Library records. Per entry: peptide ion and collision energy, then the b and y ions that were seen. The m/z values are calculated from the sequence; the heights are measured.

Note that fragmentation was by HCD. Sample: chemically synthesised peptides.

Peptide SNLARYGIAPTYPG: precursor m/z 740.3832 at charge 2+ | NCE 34
173.09: 1.000 [y2]
202.08: 0.070 [b2]
315.17: 0.030 [b3]
336.16: 0.120 [y3]
438.24: 0.020 [b8++]
534.26: 0.040 [y5]
542.30: 0.040 [b5]
605.29: 0.010 [y6]
705.37: 0.010 [b6]
762.39: 0.070 [b7]
875.47: 0.170 [b8]
946.51: 0.340 [b9]
1094.56: 0.010 [y10]
1144.61: 0.150 [b11]
1165.60: 0.010 [y11]
1307.67: 0.180 [b12]

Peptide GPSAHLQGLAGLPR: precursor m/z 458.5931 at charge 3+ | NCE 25
155.08: 0.090 [b2]
175.12: 0.020 [y1]
257.16: 0.080 [y5++]
272.17: 0.180 [y2]
313.70: 0.030 [y6++]
346.18: 0.060 [b7++]
374.69: 0.050 [b8++]
385.26: 0.070 [y3]
431.23: 0.070 [b9++]
442.28: 0.770 [y4]
450.21: 0.030 [b5]
466.75: 0.040 [b10++]
513.31: 1.000 [y5]
531.31: 0.100 [y10++]
563.29: 0.030 [b6]
566.83: 0.060 [y11++]
610.35: 0.570 [y12++]
626.40: 0.040 [y6]
683.42: 0.230 [y7]
691.35: 0.090 [b7]
748.37: 0.220 [b8]
811.48: 0.070 [y8]
861.46: 0.150 [b9]
924.56: 0.040 [y9]
989.52: 0.030 [b11]

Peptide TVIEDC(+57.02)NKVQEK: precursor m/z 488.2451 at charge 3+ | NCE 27
147.11: 0.030 [y1]
201.12: 0.150 [b2]
276.16: 0.030 [y2]
404.21: 0.020 [y3]
453.23: 0.040 [y7++]
503.28: 0.020 [y4]
510.74: 0.120 [y8++]
575.26: 0.190 [y9++]
631.81: 1.000 [y10++]
681.34: 0.050 [y11++]
905.45: 0.020 [y7]
1020.48: 0.060 [y8]
1149.52: 0.020 [y9]

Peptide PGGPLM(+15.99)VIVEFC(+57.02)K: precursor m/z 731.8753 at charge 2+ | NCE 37
147.11: 0.300 [y1]
155.08: 0.370 [b2]
212.10: 0.510 [b3]
307.14: 1.000 [y2]
309.16: 0.170 [b4]
422.24: 0.320 [b5]
454.21: 0.640 [y3]
569.28: 0.280 [b6]
583.25: 0.440 [y4]
626.33: 0.070 [y10++]
668.34: 0.430 [b7]
682.32: 0.490 [y5]
781.43: 0.280 [b8]
795.41: 0.520 [y6]
880.50: 0.150 [b9]
894.48: 0.380 [y7]
1009.54: 0.130 [b10]
1041.51: 0.190 [y8]
1154.59: 0.050 [y9]

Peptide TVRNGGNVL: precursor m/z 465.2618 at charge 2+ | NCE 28
132.10: 0.140 [y1]
201.12: 0.030 [b2]
231.17: 0.060 [y2]
350.18: 0.160 [b7++]
357.22: 0.020 [b3]
399.71: 0.090 [b8++]
471.27: 0.010 [b4]
585.31: 0.060 [b6]
699.35: 1.000 [b7]
729.40: 0.070 [y7]
798.42: 0.250 [b8]

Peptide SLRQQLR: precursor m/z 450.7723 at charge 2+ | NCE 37
175.12: 1.000 [y1]
201.12: 0.180 [b2]
243.15: 0.030 [b4++]
288.20: 0.100 [y2]
307.17: 0.030 [b5++]
350.71: 0.070 [y5++]
357.22: 0.160 [b3]
363.72: 0.020 [b6++]
407.26: 0.040 [y6++]
416.26: 0.140 [y3]
485.28: 0.110 [b4]
544.32: 0.480 [y4]
613.34: 0.400 [b5]
726.43: 0.140 [b6]

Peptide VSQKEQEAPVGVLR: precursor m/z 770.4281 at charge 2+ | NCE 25
175.12: 0.170 [y1]
288.20: 0.160 [y2]
315.17: 0.100 [b3]
387.27: 0.010 [y3]
443.26: 0.220 [b4]
444.29: 0.170 [y4]
543.36: 0.030 [y5]
572.30: 0.410 [b5]
613.35: 0.580 [y11++]
640.41: 0.930 [y6]
677.38: 0.530 [y12++]
700.36: 0.240 [b6]
711.45: 0.760 [y7]
720.89: 0.530 [y13++]
829.41: 0.420 [b7]
840.49: 0.490 [y8]
900.44: 0.480 [b8]
968.55: 0.780 [y9]
1096.56: 0.110 [b10]
1097.59: 1.000 [y10]
1225.69: 0.240 [y11]
1252.65: 0.100 [b12]
1365.74: 0.090 [b13]

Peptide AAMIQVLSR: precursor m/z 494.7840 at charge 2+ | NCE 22
143.08: 0.160 [b2]
175.12: 0.050 [y1]
262.15: 0.230 [y2]
274.12: 0.490 [b3]
301.68: 0.040 [y5++]
358.23: 0.130 [y6++]
375.24: 0.230 [y3]
387.21: 0.240 [b4]
423.75: 0.620 [y7++]
459.27: 0.070 [y8++]
474.30: 0.350 [y4]
515.26: 0.080 [b5]
602.36: 1.000 [y5]
614.33: 0.100 [b6]
715.45: 0.510 [y6]
727.42: 0.070 [b7]
814.45: 0.010 [b8]
846.49: 0.270 [y7]
917.52: 0.020 [y8]

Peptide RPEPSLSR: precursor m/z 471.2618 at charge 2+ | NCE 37
175.12: 0.560 [y1]
254.16: 0.200 [b2]
262.15: 0.060 [y2]
280.16: 0.100 [y5++]
375.24: 0.020 [y3]
383.20: 0.290 [b3]
384.21: 0.050 [b7++]
393.21: 0.070 [y7++]
559.32: 1.000 [y5]
567.29: 0.270 [b5]
680.37: 0.240 [b6]
688.36: 0.160 [y6]
767.40: 0.220 [b7]
785.42: 0.850 [y7]

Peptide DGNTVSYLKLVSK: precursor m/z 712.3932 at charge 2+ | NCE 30
147.11: 0.130 [y1]
173.06: 0.080 [b2]
234.14: 0.480 [y2]
287.10: 0.190 [b3]
333.21: 0.140 [y3]
388.15: 0.370 [b4]
446.30: 0.180 [y4]
469.29: 0.030 [y8++]
487.21: 0.080 [b5]
518.82: 0.040 [y9++]
569.35: 0.100 [y10++]
574.25: 0.030 [b6]
574.39: 0.150 [y5]
626.37: 0.080 [y11++]
654.88: 0.160 [y12++]
687.48: 0.160 [y6]
737.31: 0.030 [b7]
850.39: 0.030 [b8]
850.54: 0.200 [y7]
937.57: 1.000 [y8]
978.49: 0.020 [b9]
1036.64: 0.330 [y9]
1091.57: 0.120 [b10]
1137.69: 0.100 [y10]
1190.64: 0.110 [b11]
1277.67: 0.020 [b12]

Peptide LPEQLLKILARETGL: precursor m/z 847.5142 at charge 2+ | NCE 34
132.10: 0.119 [y1]
211.14: 0.381 [b2]
340.19: 0.190 [b3]
468.25: 0.595 [b4]
575.31: 0.143 [y5]
581.33: 0.405 [b5]
646.35: 0.405 [y6]
677.92: 0.190 [y12++]
694.41: 0.167 [b6]
759.44: 0.476 [y7]
790.97: 1.000 [y14++]
822.51: 0.167 [b7]
872.52: 0.690 [y8]
935.59: 0.143 [b8]
1000.61: 0.786 [y9]
1113.70: 0.714 [y10]
1226.78: 0.405 [y11]
1354.84: 0.214 [y12]
1483.88: 0.190 [y13]

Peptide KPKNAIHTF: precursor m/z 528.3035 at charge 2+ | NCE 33
166.09: 0.290 [y1]
226.15: 0.380 [b2]
267.13: 0.560 [y2]
395.24: 1.000 [b7++]
404.19: 0.350 [y3]
445.76: 0.910 [b8++]
464.26: 0.390 [y8++]
539.33: 0.150 [b5]
652.41: 0.320 [b6]
702.36: 0.200 [y6]
789.47: 0.590 [b7]
830.45: 0.240 [y7]
927.50: 0.800 [y8]

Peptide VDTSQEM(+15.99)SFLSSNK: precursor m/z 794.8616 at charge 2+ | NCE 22
147.11: 0.083 [y1]
215.10: 0.167 [b2]
261.16: 0.167 [y2]
316.15: 0.188 [b3]
348.19: 0.333 [y3]
403.18: 0.083 [b4]
435.22: 0.792 [y4]
531.24: 0.167 [b5]
548.30: 0.333 [y5]
593.77: 0.104 [y10++]
637.29: 0.271 [y11++]
660.28: 0.125 [b6]
687.81: 1.000 [y12++]
695.37: 0.167 [y6]
745.33: 0.188 [y13++]
782.40: 0.312 [y7]
807.32: 0.125 [b7]
894.35: 0.042 [b8]
929.44: 0.292 [y8]
1041.42: 0.146 [b9]
1058.48: 0.604 [y9]
1154.50: 0.271 [b10]
1186.54: 0.312 [y10]
1241.54: 0.083 [b11]
1273.57: 0.292 [y11]
1328.57: 0.042 [b12]
1374.62: 0.104 [y12]
1489.65: 0.021 [y13]

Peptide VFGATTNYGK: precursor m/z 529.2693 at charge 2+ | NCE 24
204.13: 0.020 [y2]
247.14: 0.330 [b2]
304.17: 0.090 [b3]
367.20: 0.020 [y3]
375.20: 0.030 [b4]
479.74: 0.180 [y9++]
481.24: 0.020 [y4]
582.29: 0.050 [y5]
683.34: 0.140 [y6]
754.37: 0.070 [y7]
811.39: 1.000 [y8]
958.46: 0.140 [y9]